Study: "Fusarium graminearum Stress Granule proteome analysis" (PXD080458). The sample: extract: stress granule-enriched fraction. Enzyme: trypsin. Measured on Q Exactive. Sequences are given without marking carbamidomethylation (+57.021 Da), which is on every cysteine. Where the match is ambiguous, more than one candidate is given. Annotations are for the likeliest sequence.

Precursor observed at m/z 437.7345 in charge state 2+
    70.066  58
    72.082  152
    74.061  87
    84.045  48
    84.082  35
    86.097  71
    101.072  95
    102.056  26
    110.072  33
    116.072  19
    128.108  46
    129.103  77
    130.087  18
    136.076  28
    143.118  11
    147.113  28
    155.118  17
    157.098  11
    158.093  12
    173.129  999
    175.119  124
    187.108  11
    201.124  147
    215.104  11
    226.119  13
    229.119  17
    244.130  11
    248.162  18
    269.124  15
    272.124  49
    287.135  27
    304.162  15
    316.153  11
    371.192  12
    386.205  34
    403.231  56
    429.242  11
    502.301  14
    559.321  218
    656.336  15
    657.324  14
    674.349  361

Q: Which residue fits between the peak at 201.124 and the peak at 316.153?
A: The gap comes to 115.029. The residue that fits is aspartate (D), residue mass 115.027.

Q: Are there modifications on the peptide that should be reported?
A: No modifications to list.

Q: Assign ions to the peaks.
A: y1 +R = 175.119, y2 +E = 304.162, y3 +V = 403.231, y4 +V = 502.301, y5 +G = 559.321, y6 +D = 674.349, b2 +TV = 201.124, b3 +D = 316.153, y1-NH3 = 158.093, y2-NH3 = 287.135, y3-NH3 = 386.205, y6-H2O = 656.336, y6-NH3 = 657.324, a1 = 74.061, a2 = 173.129, internal GV-CO = 129.103, internal GV = 157.098, internal VD-CO = 187.108, internal VD = 215.104, internal VE = 229.119, internal VDG = 272.124, internal VDGV = 371.192, imm(V) = 72.082, imm(E-H2O) = 84.045, imm(E) = 102.056

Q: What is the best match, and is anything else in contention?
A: TVDGVVER
Certainty: confident
Also possible: -

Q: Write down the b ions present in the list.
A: b2 and b3.

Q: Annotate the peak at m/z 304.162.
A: m/z 304.162 corresponds to y2, i.e. the last 2 residues (ER), charge 1+.